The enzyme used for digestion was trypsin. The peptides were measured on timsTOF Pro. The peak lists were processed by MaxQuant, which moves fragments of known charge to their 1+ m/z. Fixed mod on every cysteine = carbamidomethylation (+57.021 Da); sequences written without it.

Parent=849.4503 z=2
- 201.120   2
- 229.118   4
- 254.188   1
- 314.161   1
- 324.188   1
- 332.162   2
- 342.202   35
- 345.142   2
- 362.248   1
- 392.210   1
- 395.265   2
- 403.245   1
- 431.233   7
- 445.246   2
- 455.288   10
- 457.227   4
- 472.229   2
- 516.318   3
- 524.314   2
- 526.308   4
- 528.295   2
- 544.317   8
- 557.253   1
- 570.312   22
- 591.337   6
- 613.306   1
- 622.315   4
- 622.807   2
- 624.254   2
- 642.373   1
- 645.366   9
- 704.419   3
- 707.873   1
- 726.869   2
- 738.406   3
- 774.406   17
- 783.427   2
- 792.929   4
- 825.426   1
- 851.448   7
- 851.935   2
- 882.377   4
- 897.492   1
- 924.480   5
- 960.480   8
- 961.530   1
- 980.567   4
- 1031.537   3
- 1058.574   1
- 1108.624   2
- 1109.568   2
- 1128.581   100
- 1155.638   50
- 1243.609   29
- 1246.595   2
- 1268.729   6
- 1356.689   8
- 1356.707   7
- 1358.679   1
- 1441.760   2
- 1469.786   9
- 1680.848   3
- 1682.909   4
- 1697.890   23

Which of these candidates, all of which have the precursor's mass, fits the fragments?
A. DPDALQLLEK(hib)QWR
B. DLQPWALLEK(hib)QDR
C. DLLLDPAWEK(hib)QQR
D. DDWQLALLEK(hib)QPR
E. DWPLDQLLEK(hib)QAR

DLLLDPAWEK(hib)QQR (C).

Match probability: 90%
Peak identities: a2 201.120, b2 229.118, b3-H2O 324.188, b3 342.202, y3 431.233, b4 455.288, y6-NH3^2 472.229, b5 570.312, y9-H2O^2 613.306, y9^2 622.315, y4 645.366, y11-NH3^2 726.869, b7 738.406, y5 774.406, y12-NH3^2 783.427, b8 924.480, y6 960.480, y7 1031.537, y8 1128.581, y9 1243.609, y10 1356.689, y11 1469.786, prec 1697.890